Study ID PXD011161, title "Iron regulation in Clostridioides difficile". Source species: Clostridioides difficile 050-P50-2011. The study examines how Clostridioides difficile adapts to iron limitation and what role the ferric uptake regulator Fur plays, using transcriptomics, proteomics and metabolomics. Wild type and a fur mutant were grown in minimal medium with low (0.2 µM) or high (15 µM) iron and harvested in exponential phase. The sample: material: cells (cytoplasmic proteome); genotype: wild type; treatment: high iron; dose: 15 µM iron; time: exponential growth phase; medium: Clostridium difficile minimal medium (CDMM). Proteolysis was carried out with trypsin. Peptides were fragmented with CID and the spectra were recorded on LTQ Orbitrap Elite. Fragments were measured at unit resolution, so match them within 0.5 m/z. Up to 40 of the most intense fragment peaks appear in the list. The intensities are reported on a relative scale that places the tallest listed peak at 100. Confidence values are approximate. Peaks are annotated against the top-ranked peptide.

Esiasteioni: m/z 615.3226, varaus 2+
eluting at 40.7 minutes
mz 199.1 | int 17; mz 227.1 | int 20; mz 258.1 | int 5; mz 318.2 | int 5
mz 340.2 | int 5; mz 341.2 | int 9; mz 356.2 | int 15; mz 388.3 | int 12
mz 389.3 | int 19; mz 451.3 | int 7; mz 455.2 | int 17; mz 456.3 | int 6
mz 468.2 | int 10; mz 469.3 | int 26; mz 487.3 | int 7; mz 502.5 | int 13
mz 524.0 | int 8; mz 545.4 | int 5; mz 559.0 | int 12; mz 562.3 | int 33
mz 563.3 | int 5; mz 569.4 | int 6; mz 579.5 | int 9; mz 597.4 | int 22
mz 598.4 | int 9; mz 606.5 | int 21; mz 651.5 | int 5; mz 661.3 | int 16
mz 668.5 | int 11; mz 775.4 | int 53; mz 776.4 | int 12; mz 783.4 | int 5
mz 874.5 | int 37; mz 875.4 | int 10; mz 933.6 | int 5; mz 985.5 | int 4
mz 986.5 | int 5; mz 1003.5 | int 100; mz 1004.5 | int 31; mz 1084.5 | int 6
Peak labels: 318.2 y3 +GNK | 562.3 y5 +DE | 661.3 y6 +V | 775.4 y7 +N | 388.3 y7^2 | 874.5 y8 +V | 1003.5 y9 +E | 502.5 y9^2 | 559.0 y10^2 +I | 227.1 b2 +LI | 356.2 b3 +E | 455.2 b4 +V | 569.4 b5 +N | 668.5 b6 +V | 783.4 b7 +D | 545.4 y5-17 | 985.5 y9-18 | 986.5 y9-17 | 651.5 b6-17 | 199.1 a2 | 606.5 p-18^2 | 456.3 b4+i | 563.3 y5+i | 776.4 y7+i | 875.4 y8+i | 1004.5 y9+i
First choice: LIEVNVDEGNK [confident, 99%]
Calculated mass: 1228.6299 Da
Share of listed intensity explained: 76%
Bond coverage: 8 of 10
Measured neutral mass: 1228.631 Da